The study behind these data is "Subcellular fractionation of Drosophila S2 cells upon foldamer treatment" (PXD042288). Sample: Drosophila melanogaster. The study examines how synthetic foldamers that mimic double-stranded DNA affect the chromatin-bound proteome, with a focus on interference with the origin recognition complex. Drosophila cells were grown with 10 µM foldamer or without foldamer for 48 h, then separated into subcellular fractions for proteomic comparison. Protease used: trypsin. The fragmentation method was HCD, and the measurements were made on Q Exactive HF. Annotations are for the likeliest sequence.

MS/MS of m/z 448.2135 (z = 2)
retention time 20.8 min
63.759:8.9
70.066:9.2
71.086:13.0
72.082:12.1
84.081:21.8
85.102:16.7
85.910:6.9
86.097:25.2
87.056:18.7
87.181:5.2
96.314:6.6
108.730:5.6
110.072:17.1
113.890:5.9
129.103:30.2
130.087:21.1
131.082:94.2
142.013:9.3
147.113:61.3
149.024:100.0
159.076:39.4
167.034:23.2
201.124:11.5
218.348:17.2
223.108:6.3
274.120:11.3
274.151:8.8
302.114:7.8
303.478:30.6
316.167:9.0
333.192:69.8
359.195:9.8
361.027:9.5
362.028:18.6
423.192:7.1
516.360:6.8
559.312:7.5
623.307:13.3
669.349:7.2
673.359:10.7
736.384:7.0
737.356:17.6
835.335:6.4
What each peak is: 147.113 = y1 +K, 423.192 = y3 +M[+15.9949]E, 623.307 = y5 +SL, 737.356 = y6 +N, 159.076 = b2 +SA, 129.103 = y1-18, 130.087 = y1-17, 359.195 = y3-64, 559.312 = y5-64, 131.082 = a2, 84.081 = K-17 immonium, 86.097 = L/I immonium, 87.056 = N immonium
Possible sequences:
- SANSLM[+15.9949]EK | confident
Modifications: oxidation on M6
Formula: C35H62N10O15S
Theoretical neutral mass: 894.4117 Da
Precursor error: +0.9 ppm
Share of listed intensity explained: 43%
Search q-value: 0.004